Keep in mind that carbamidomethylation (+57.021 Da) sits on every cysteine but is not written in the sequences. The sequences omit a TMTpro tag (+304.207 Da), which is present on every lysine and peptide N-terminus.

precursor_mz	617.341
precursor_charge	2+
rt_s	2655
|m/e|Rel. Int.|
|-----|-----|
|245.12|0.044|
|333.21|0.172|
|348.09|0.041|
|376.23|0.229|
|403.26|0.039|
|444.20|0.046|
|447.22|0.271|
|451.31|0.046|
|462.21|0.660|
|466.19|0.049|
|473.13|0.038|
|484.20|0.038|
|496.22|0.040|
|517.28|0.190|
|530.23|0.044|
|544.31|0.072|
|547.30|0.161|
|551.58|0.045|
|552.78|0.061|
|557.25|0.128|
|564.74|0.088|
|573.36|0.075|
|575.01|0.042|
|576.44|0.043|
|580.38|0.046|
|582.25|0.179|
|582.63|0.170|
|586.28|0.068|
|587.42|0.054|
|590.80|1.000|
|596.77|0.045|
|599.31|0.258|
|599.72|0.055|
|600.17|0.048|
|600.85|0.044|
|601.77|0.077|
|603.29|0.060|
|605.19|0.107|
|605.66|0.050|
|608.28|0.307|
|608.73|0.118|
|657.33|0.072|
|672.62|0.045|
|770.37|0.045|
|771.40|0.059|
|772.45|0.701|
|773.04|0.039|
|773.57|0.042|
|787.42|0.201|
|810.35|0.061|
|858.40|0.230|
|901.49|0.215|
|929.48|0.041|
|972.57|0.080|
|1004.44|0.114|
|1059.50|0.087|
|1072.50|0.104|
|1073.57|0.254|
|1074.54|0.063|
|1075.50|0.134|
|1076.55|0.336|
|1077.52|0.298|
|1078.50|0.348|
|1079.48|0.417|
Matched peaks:
245.12: y2-NH3
333.21: y3
376.23: b1
444.20: y4-H2O
447.22: b2
462.21: y4
544.31: b3
608.28: prec-H2O 2+
657.33: b4
770.37: y7-NH3
772.45: b5
787.42: y7
858.40: y8
901.49: b6
972.57: b7
1059.50: b8
Peptide call: AAPLDEASR
Posterior probability: 0.99
Other possibilities: n/a
PTMs: only the fixed ones
Formula: C46[13C]7H89N13[15N]2O18
Calculated mass: 1232.6686 Da
Share of listed intensity explained: 37%
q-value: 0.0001

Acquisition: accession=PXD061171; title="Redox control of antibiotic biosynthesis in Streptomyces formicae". The biological source of the sample is Streptomyces formicae. Recorded for this sample: material: whole-cell biomass; medium: SFM agar; time: 5 days growth. The protein sample was treated with trypsin for digestion. Run on Orbitrap Eclipse, fragmented with CID. Fragment tolerance: 0.5 m/z.